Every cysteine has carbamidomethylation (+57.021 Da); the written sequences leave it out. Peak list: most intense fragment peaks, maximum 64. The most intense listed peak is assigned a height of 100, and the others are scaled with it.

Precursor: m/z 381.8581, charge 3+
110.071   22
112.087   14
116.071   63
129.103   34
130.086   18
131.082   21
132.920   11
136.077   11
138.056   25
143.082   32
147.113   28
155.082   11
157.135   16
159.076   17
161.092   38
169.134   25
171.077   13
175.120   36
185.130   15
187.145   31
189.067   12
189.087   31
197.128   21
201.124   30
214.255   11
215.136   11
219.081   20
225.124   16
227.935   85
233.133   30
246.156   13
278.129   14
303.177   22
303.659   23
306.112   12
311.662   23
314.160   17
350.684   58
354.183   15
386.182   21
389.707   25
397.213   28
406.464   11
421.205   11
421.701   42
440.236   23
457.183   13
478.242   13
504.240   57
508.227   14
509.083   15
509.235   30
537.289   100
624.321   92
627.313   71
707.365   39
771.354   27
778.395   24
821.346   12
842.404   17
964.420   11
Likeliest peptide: STLAM(ox)SPHQR
Assignment confidence: near certain
Modifications: oxidation on M5
Elemental formula: C46H78N16O16S
Calculated monoisotopic mass: 1142.5502 Da
Matched intensity: 35%
Bonds covered: 8 of 9
Protein's organism: Heterocephalus glaber
Neutral mass: 1142.552 Da
Order taken from the database: S1-T2
Labelled peaks: immonium H at 110.071, immonium R-NH3 at 112.087, a2 at 161.092, b2-H2O at 171.077, y1 at 175.120, b2 at 189.087, y2 at 303.177, y5-H2O^2 at 303.659, int. AM(ox)S at 306.112, y6-CH4SO^2 at 354.183, y6^2 at 386.182, y7^2 at 421.701, y3 at 440.236, y8^2 at 478.242, y4 at 537.289, y5 at 624.321, y6 at 771.354, y7-CH4SO at 778.395

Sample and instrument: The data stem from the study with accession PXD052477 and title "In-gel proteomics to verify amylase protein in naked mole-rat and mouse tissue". Species in the dataset: Mus musculus and Heterocephalus glaber. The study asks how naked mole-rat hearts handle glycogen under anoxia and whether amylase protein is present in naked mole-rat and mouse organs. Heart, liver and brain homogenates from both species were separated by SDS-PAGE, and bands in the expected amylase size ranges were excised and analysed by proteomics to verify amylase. Sample conditions: extract: in-gel tryptic digest. Digestion: trypsin. Fragment spectra were generated by HCD and measured on Orbitrap Exploris 480.